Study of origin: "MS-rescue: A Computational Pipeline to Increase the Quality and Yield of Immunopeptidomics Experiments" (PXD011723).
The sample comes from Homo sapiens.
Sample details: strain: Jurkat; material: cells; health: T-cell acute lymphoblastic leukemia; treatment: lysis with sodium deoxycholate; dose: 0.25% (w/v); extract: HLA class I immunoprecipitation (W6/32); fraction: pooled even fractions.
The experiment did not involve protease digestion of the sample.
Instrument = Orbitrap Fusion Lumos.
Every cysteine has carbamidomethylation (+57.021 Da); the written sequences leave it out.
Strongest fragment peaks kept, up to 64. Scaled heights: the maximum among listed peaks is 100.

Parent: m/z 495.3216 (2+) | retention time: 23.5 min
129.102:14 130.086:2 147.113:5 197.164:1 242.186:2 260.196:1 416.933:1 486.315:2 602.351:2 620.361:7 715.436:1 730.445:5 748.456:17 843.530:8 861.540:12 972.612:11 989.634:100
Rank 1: KLKTSTAIK
P(correct): 0.99
Modifications: none; Mass error: +0.6 ppm; Share of listed intensity explained: 93%; Organism: Homo sapiens; Order not fixed by the main ion series: T4-A7
Ions assigned:
  129.102 y1-H2O+
  130.086 y1-NH3+
  147.113 y1+
  242.186 b2+
  260.196 y2+
  486.315 p-H2O++
  602.351 y6-H2O+
  620.361 y6+
  730.445 b7+
  748.456 y7+
  843.530 b8+
  861.540 y8+
  989.634 p+